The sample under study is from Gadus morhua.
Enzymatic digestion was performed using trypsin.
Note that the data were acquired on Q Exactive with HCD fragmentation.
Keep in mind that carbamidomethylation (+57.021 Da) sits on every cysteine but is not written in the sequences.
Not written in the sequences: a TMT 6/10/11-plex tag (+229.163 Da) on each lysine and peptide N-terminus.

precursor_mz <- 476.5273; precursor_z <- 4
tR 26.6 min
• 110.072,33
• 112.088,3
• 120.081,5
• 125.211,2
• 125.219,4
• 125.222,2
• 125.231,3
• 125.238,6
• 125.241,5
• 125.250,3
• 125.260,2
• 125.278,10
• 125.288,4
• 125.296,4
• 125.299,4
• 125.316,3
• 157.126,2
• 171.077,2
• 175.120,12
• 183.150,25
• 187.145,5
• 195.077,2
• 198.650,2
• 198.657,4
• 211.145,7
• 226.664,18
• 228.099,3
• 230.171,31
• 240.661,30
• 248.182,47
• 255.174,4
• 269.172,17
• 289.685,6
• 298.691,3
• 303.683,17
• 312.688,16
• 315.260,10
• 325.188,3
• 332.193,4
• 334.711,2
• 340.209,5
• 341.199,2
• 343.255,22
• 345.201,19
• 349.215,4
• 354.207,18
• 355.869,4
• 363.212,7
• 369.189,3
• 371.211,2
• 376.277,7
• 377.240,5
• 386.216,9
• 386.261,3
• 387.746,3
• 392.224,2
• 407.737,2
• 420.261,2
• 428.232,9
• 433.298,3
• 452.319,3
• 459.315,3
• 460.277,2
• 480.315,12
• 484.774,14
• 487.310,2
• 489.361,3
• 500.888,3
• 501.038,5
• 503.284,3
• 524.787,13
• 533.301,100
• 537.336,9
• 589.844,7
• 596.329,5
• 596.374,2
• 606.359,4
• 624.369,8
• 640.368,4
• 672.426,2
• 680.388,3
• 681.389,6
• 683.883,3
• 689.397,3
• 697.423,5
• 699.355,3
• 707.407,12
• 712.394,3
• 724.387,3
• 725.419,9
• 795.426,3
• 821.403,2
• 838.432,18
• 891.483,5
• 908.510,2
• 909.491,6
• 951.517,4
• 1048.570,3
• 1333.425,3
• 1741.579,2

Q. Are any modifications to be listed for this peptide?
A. No.

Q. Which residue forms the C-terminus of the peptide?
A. Arginine, symbol R.

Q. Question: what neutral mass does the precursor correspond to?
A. 1902.080 Da, where the mass equals 4 times (m/z − 1.00728).

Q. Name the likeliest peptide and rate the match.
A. IHGSTIPINQARPNR, probability 99%

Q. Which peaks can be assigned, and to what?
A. y9++ = 533.301; imm. H = 110.072; cleaved tag = 230.171; b2++ = 240.661; int(IP-CO) = 183.150; b1 = 343.255; b5-H2O++ = 354.207; y7-NH3 = 838.432; b3++ = 269.172; b4-H2O++ = 303.683; b4++ = 312.688; y8++ = 484.774; y9-NH3++ = 524.787; y1 = 175.120; b2 = 480.315; b5-H2O = 707.407; a1 = 315.260; y7++ = 428.232; y3 = 386.216; b3 = 537.336; b5 = 725.419; b4 = 624.369; int(IP) = 211.145; b5++ = 363.212; y10++ = 589.844; b11++ = 681.389; y5-NH3 = 596.329; a5 = 697.423; b4-H2O = 606.359; y11++ = 640.368; y8-NH3 = 951.517; y9+++ = 355.869; int(PIN) = 325.188; imm. R-NH3 = 112.088; y6-NH3 = 724.387; y13++ = 712.394; int(PINQAR) = 680.388; y9-NH3 = 1048.570; a2 = 452.319; y12++ = 683.883; y3-NH3 = 369.189; a4 = 596.374; y6++ = 371.211

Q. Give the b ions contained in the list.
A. b1, b2, b3, b4, b5 and b11.

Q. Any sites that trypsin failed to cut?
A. None.

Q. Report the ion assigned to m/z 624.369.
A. The m/z 624.369 peak is b4, meaning the first 4 residues (IHGS), charge 1+.